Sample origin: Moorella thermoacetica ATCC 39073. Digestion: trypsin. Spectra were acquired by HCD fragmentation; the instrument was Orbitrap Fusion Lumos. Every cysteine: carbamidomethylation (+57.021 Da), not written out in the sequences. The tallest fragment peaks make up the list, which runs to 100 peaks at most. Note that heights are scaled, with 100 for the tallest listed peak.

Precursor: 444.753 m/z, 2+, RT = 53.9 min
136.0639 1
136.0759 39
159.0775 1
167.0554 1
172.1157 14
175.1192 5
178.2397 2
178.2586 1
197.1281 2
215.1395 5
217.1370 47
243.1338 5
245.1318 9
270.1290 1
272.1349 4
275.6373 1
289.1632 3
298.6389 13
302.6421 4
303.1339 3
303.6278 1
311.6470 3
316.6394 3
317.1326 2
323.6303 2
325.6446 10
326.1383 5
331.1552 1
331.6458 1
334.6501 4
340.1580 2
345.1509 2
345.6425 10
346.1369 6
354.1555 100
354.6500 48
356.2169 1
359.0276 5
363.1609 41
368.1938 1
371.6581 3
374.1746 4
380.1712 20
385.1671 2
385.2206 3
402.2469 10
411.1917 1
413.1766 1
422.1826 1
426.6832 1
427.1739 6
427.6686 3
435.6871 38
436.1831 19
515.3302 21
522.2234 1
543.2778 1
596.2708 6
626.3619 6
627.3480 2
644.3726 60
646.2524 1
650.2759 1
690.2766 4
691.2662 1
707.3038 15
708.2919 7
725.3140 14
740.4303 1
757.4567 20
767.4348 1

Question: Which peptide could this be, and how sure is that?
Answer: {"MLEILNR": 0.99}

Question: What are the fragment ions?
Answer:
175.1192: y1
289.1632: y2
402.2469: y3
515.3302: y4
644.3726: y5
757.4567: y6
245.1318: b2
374.1746: b3
272.1349: y2-NH3
385.2206: y3-NH3
626.3619: y5-H2O
627.3480: y5-NH3
740.4303: y6-NH3
217.1370: a2
356.2169: int LEI